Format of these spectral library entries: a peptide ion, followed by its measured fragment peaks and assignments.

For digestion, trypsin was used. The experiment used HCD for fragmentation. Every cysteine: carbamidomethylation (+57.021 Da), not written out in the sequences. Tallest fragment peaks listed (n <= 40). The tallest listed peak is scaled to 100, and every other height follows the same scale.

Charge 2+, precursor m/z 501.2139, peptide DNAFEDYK
[
Mz 110.071 Int 12
Mz 120.081 Int 43 imm(F)
Mz 129.102 Int 61 y1-H2O
Mz 130.086 Int 26 y1-NH3
Mz 136.076 Int 36 imm(Y)
Mz 143.045 Int 12
Mz 147.112 Int 53 y1
Mz 185.056 Int 44
Mz 191.118 Int 16
Mz 195.040 Int 18
Mz 202.083 Int 14 a2
Mz 212.067 Int 19 b2-H2O
Mz 213.051 Int 20 b2-NH3
Mz 224.140 Int 8
Mz 230.077 Int 85 b2
Mz 238.083 Int 22
Mz 245.078 Int 9 internal ED
Mz 249.122 Int 7 internal FE-CO
Mz 253.094 Int 10
Mz 256.093 Int 36
Mz 260.195 Int 8
Mz 266.075 Int 8
Mz 277.116 Int 7 internal FE
Mz 288.136 Int 8
Mz 292.166 Int 11 y2-H2O
Mz 301.114 Int 9 b3
Mz 310.176 Int 100 y2
Mz 385.150 Int 17
Mz 392.144 Int 18 internal FED
Mz 403.162 Int 27
Mz 425.207 Int 29 y3
Mz 483.328 Int 14
Mz 484.314 Int 14
Mz 536.235 Int 24 y4-H2O
Mz 554.245 Int 46 y4
Mz 665.303 Int 6
Mz 689.756 Int 7
Mz 701.312 Int 39 y5
Mz 772.348 Int 38 y6
Mz 887.458 Int 7
]
Probability correct: 0.99